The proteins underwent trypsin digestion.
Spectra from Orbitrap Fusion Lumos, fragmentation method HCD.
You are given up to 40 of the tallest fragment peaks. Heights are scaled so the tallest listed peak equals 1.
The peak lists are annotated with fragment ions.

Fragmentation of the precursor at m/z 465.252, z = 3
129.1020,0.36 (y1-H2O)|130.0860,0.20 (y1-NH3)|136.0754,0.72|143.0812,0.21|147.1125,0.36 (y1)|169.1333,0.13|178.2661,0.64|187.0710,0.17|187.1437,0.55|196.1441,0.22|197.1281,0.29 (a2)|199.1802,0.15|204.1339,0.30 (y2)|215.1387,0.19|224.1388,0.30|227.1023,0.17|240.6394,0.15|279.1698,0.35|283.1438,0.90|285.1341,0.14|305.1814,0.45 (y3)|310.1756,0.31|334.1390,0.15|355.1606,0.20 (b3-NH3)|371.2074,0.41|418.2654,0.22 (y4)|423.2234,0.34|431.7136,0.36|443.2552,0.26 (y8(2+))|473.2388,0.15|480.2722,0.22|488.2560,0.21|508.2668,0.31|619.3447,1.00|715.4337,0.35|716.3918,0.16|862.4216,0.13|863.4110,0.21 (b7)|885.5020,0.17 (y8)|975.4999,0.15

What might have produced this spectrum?
[Gln->pyro-Glu]-QLFHPEQLITGK
Probability: 99%

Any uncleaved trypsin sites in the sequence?
Zero.

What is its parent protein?
Tubulin alpha chain (TUBA8, A0A096NUK1, Papio anubis), residues 90 to 101; it is shared, with other genes numbering 2.

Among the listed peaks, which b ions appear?
b7.

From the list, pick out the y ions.
y1, y2, y3, y4 and y8.